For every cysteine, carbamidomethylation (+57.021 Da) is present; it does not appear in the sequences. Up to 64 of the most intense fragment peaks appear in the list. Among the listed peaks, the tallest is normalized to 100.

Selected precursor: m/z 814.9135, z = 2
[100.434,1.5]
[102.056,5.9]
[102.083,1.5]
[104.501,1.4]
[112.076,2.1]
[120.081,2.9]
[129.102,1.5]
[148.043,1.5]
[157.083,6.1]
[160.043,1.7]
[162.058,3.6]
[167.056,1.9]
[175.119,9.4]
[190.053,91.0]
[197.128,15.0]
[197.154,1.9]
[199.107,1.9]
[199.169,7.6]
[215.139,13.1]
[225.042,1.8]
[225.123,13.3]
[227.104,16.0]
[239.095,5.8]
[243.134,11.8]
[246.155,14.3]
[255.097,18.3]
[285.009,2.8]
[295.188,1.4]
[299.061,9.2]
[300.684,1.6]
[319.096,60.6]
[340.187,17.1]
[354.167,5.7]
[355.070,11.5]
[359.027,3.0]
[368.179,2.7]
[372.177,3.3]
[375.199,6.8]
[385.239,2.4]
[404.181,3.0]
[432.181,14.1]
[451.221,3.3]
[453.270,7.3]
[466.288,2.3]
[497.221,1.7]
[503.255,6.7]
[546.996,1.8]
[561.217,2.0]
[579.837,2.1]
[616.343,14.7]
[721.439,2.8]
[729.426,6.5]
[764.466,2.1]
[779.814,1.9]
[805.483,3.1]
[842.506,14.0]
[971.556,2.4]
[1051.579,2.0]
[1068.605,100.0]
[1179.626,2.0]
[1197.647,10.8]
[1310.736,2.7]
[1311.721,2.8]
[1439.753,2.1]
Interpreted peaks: y1+ +R at 175.12 | y2+ +A at 246.16 | y3+ +E at 375.20 | y4+ +Q at 503.26 | y5+ +L at 616.34 | y6+ +L at 729.43 | y7+ +L at 842.51 | y8+ +E at 971.56 | y9+ +P at 1068.61 | y10+ +E at 1197.65 | y11+ +L at 1310.74 | b1+ +[Acetyl]-M[Oxidation] at 190.05 | b2+ +E at 319.10 | b3+ +L at 432.18 | b4+ +E at 561.22 | y9-NH3+ at 1051.58 | y10-H2O+ at 1179.63 | b2-CH4SO+ at 255.10 | b3-CH4SO+ at 368.18 | b4-CH4SO+ at 497.22 | a1+ at 162.06 | a3+ at 404.18 | internal EP-CO at 199.11 | internal EL-CO at 215.14 | internal EL-H2O at 225.12 | internal EP at 227.10 | internal EL at 243.13 | internal LEP at 340.19 | internal ELE-H2O at 354.17 | internal ELE at 372.18 | internal PELL at 453.27 | Imm-E at 102.06
Proposed sequence: [Acetyl]-M[Oxidation]ELEPELLLQEAR
Probability correct: 0.99
Modified residues: acetylation on the N-terminus and oxidation on M1; Calculated monoisotopic mass: 1627.8127 Da; Precursor error: -0.2 ppm; Explained intensity: 81%; From protein: Cytokine receptor-like factor 3 (CRLF3, Q8IUI8); Species: Homo sapiens; Precursor neutral mass: 1627.812 Da

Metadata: Organism of origin: Homo sapiens. The study maps proteome changes in primary human peripheral blood mononuclear cells upon inflammatory stimulation and subsequent dexamethasone treatment. This dataset holds the secreted proteins (supernatant) of untreated control cells from three donors, each measured twice. The sample: material: peripheral blood mononuclear cell culture supernatant; treatment: untreated control; extract: secreted proteins; method: Q Exactive shotgun proteomics. The data were collected using HCD fragmentation.